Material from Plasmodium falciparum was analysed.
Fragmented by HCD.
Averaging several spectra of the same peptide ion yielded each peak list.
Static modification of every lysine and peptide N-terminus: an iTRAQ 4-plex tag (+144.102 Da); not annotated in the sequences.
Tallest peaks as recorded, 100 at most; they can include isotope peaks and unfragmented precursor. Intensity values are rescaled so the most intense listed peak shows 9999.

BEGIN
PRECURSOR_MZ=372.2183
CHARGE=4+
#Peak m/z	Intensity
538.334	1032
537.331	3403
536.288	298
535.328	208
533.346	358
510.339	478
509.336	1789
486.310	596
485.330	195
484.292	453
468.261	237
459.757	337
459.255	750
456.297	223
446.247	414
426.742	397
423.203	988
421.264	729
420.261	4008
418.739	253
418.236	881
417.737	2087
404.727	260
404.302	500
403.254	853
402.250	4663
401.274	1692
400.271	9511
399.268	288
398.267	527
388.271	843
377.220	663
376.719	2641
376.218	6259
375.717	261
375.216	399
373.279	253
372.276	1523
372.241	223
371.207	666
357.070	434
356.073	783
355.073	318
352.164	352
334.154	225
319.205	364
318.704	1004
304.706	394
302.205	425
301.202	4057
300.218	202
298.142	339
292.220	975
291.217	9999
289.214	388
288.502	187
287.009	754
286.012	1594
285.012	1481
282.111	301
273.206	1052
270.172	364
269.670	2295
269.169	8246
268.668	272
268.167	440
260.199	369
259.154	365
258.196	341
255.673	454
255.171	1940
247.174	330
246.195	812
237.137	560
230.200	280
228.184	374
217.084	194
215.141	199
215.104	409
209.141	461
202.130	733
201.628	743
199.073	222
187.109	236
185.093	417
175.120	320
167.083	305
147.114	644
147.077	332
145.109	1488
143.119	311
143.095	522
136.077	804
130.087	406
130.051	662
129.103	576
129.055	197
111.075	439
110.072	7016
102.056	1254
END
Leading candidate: GVVHVDTTLEK - confident
Molecular formula: C60[13C]6H112N16[15N]2O20; Calculated mass: 1484.8442 Da; Protein: Serine-repeat antigen protein 5 (SERA5, Q9TY95); Location: 543-553; Species: Plasmodium falciparum; Order taken from the database: G1-V2
Marked peaks: 102.056 [Imm-E] | 110.072 [Imm-H] | 111.075 [Imm-H M+1] | 145.109 [tag ion] | 187.109 [internal VD-CO] | 199.073 [internal DT-H2O] | 201.628 [y2-H2O 2+] | 209.141 [internal VH-CO] | 215.104 [internal VD] | 215.141 [internal TL] | 217.084 [internal DT] | 237.137 [internal VH] | 269.169 [b4 2+] | 269.670 [b4 2+ M+1] | 270.172 [b4 2+ M+2] | 273.206 [a2] | 291.217 [y1] | 292.220 [y1 M+1] | 301.202 [b2] | 302.205 [b2 M+1] | 318.704 [b5 2+] | 319.205 [b5 2+ M+1] | 352.164 [internal HVD] | 376.218 [b6 2+] | 376.719 [b6 2+ M+1] | 377.220 [b6 2+ M+2] | 400.271 [b3] | 401.274 [b3 M+1] | 402.250 [y2-H2O] | 403.254 [y2-H2O M+1] | 417.737 [b7-H2O 2+] | 418.236 [b7-H2O 2+ M+1] | 418.739 [b7-H2O 2+ M+2] | 420.261 [y2] | 421.264 [y2 M+1] | 426.742 [b7 2+] | 468.261 [b8-H2O 2+] | 509.336 [a4] | 510.339 [a4 M+1] | 533.346 [y3] | 537.331 [b4] | 538.334 [b4 M+1]